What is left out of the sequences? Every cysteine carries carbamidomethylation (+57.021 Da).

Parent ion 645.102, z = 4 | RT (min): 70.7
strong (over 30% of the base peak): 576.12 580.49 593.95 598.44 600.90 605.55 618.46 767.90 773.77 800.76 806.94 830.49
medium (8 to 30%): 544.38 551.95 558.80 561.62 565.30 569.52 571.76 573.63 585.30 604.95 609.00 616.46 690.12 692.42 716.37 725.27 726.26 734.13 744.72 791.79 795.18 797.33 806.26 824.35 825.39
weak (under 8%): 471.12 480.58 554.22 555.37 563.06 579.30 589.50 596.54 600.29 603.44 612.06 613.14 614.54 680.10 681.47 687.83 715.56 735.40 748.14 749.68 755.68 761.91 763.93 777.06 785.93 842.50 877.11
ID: DKNATARERVLKGLEAVANHGSVAA 0.99
Monoisotopic mass: 2576.3783 Da; Backbone bonds with an ion: 3 of 24; Source protein: Elongation factor 3 (tef3, O94489); Taxon: Schizosaccharomyces pombe; Neutral mass: 2576.379 Da
Fragment matches: 726.26 -> y8 | 825.39 -> y9 | 598.44 -> y13++

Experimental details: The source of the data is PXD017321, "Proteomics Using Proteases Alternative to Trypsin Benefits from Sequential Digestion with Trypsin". The sample was sourced from Schizosaccharomyces pombe OY26. Conditions of this sample: strain: oy26; material: whole cell lysate; extract: in-gel digest with AspN. Peptides were produced with Asp-N as the protease. Fragmentation was carried out by CID, with LTQ Orbitrap Elite as the instrument. Expect fragment mass errors of up to 0.5 m/z.